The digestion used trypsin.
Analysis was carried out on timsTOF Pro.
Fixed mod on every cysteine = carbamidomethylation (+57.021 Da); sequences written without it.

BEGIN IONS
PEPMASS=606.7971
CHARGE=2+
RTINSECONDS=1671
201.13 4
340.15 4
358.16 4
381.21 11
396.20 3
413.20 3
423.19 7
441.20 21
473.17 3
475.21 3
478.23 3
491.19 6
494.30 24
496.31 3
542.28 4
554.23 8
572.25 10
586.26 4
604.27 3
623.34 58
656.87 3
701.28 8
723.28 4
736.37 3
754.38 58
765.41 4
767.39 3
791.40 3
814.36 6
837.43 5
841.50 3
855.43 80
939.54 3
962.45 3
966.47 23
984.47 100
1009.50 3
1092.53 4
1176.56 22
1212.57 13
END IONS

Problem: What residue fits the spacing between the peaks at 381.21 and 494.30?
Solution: Difference 113.09, in line with leucine or isoleucine (L/I) (residue mass 113.08).

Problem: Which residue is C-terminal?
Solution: That is lysine (K).

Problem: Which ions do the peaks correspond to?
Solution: 340.15 = b3-H2O, 358.16 = b3, 381.21 = y3, 441.20 = b4-H2O, 494.30 = y4, 542.28 = y9 2+, 572.25 = b5-H2O, 623.34 = y5, 701.28 = b6-H2O, 736.37 = y6-H2O, 754.38 = y6, 814.36 = b7-H2O, 837.43 = y7-H2O, 855.43 = y7, 966.47 = y8-H2O, 984.47 = y8

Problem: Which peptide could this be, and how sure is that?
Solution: EVETMEIFSK
Estimated probability: 99%

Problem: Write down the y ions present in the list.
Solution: y3, y4, y5, y6, y7, y8 and y9.

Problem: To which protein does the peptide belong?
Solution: Thioredoxin domain-containing protein (AM588_10010918, A0A0W8DT21), residues 52 to 61 (shared; other genes: 3).

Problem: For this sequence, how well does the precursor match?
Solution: Calculated m/z 606.7945 implies an error of +4.3 ppm.